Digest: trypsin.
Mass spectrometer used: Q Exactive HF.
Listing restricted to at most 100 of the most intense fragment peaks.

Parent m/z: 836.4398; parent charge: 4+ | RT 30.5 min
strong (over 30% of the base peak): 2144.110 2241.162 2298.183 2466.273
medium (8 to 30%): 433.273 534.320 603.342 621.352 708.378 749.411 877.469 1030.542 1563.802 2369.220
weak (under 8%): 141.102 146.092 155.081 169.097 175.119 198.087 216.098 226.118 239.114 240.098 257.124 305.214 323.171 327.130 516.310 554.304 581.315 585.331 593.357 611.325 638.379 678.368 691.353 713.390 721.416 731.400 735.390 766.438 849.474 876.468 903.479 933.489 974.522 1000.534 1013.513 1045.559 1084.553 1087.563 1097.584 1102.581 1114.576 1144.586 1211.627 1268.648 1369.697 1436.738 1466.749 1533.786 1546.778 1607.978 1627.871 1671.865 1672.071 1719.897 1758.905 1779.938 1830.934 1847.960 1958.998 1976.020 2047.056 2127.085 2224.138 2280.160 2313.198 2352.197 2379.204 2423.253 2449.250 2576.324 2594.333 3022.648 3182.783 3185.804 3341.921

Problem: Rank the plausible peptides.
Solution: (tmtpro)-QTSQQPAGPPAQQRPPPQGGPPQPGPGPQR
Probability: 99%
Could also be: none

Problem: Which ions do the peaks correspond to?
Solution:
- 141.102: internal-PA-CO
- 155.081: internal-GP
- 169.097: internal-PA
- 175.119: y1
- 198.087: internal-SQ-H2O
- 216.098: internal-SQ
- 226.118: internal-QP
- 257.124: internal-QQ
- 305.214: cleaved tag
- 323.171: internal-PPQ
- 433.273: b1
- 516.310: b2-H2O
- 534.320: b2
- 554.304: y5
- 581.315: internal-PAQQR
- 593.357: a3
- 603.342: b3-H2O
- 611.325: y6
- 621.352: b3
- 678.368: internal-PPAQQR
- 691.353: y7-NH3
- 708.378: y7
- 721.416: a4
- 731.400: b4-H2O
- 749.411: b4
- 849.474: a5
- 877.469: b5
- 933.489: y9
- 974.522: b6
- 1013.513: y10-NH3
- 1030.542: y10
- 1045.559: b7
- 1087.563: y11
- 1102.581: b8
- 1144.586: y12
- 1369.697: y14
- 1466.749: y15
- 1546.778: y16-NH3
- 1563.802: y16
- 1671.865: precursor²⁺
- 1719.897: y17
- 1779.938: b14
- 1830.934: y18-NH3
- 1847.960: y18
- 1958.998: y19-NH3
- 1976.020: y19
- 2047.056: y20
- 2127.085: y21-NH3
- 2144.110: y21
- 2224.138: y22-NH3
- 2241.162: y22
- 2298.183: y23
- 2313.198: b20
- 2352.197: y24-NH3
- 2369.220: y24
- 2449.250: y25-NH3
- 2466.273: y25
- 2594.333: y26

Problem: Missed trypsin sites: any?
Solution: No missed sites.